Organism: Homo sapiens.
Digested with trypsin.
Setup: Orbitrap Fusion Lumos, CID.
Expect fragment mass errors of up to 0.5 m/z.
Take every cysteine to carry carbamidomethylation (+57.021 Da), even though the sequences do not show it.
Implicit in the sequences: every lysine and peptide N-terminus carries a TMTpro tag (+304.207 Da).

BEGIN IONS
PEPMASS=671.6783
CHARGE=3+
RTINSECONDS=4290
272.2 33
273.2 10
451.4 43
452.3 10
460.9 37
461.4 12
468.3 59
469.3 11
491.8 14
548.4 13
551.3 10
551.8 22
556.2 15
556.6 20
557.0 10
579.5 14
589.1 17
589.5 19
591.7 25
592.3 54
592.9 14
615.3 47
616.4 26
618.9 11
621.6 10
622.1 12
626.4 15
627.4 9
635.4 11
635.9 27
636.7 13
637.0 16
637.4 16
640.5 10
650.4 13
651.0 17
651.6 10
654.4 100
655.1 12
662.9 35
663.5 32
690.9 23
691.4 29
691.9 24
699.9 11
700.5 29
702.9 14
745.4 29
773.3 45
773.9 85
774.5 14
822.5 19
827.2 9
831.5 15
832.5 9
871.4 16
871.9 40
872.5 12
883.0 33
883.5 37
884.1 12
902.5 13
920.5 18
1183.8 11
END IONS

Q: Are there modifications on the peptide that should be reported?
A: No modifications to list.

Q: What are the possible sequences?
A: VYSEQAEASEFPVPR
Probability correct: 0.99

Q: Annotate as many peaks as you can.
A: 272.2 = y2, 468.3 = y4, 615.3 = y5, 831.5 = y7, 902.5 = y8, 551.8 = y10^2+, 654.4 = b3, 556.6 = b7^2+, 591.7 = b8^2+, 635.4 = b9^2+, 699.9 = b10^2+, 773.3 = b11^2+, 871.9 = b13^2+, 690.9 = b10-18^2+, 626.4 = a3 or b9-18^2+, 469.3 = y4 iso1, 832.5 = y7 iso1